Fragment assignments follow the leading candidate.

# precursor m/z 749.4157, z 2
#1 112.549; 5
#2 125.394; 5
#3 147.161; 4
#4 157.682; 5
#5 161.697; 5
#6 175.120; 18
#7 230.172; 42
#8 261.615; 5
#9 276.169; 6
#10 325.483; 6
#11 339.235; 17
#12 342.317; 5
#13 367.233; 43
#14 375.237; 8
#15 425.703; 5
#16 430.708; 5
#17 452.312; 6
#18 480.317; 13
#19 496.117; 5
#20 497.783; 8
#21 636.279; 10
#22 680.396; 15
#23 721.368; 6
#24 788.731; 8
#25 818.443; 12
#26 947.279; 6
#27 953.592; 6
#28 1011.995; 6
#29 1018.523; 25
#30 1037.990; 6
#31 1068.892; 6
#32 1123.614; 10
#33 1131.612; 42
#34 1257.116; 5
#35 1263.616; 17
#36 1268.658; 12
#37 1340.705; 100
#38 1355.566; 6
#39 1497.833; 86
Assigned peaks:
ion	m/z
precursor	1497.833
b1	367.233
cleaved tag	230.172
y10	1131.612
y9	1018.523
y1	175.120
a1	339.235
b4	680.396
b2	480.317
y7	818.443
b7²⁺	497.783
y3	375.237
y2	276.169
Suggested sequence: [+229.1629]-HIAEVSQEVTR [99%]
Mods: a TMT 6/10/11-plex tag on the N-terminus | Chemical formula: C61[13C]4H109N18[15N]O21 | Error: +1.2 ppm | Bond coverage: 7 of 10 | Protein match: Syntaxin-binding protein 1 (Stxbp1, O08599) | Protein's organism: Mus musculus | Stretches of unproven order: A3-E4, V5-Q7

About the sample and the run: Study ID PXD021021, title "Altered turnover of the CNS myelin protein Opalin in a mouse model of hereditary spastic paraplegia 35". The biological source of the sample is Mus musculus. Conditions of this sample: material: brain myelin; mixed conditions: wild type and FA2H knockout at 6, 13 and 17 months. The digest was prepared with trypsin. The instrument used was LTQ Orbitrap Velos. Charge deconvolution was applied to those fragments whose charge was readable.